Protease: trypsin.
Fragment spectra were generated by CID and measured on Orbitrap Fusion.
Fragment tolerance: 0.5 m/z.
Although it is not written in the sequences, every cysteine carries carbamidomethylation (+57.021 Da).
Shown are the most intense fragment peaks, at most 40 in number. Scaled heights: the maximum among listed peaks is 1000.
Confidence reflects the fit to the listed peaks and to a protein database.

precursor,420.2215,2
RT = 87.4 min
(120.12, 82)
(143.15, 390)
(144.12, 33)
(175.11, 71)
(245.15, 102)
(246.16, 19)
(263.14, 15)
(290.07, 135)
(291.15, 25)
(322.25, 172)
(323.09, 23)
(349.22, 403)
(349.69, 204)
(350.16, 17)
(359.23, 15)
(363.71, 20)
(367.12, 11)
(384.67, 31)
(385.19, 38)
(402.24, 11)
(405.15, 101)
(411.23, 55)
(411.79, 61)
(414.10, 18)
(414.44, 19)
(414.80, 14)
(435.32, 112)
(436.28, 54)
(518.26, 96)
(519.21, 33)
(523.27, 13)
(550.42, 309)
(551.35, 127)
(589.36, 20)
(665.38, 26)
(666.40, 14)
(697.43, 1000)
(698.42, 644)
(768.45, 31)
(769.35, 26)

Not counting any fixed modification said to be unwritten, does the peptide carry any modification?
No, none.

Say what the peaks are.
y1	175.11
y2	322.25
y3	435.32
y4	550.42
y5	697.43
y5^2+	349.22
y6	768.45
y6^2+	384.67
b2	143.15
b3	290.07
b4	405.15
b5	518.26
b6	665.38
p-H2O^2+	411.23
imm. F	120.12
b5 iso1	519.21
y4 iso1	551.35
b6 iso1	666.40

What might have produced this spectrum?
  AAFDLFR (secure)

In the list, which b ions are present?
b2, b3, b4, b5 and b6.

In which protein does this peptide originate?
Glutathione peroxidase (AB1Y20_019342, A0AB34JUC6), residues 106 to 112.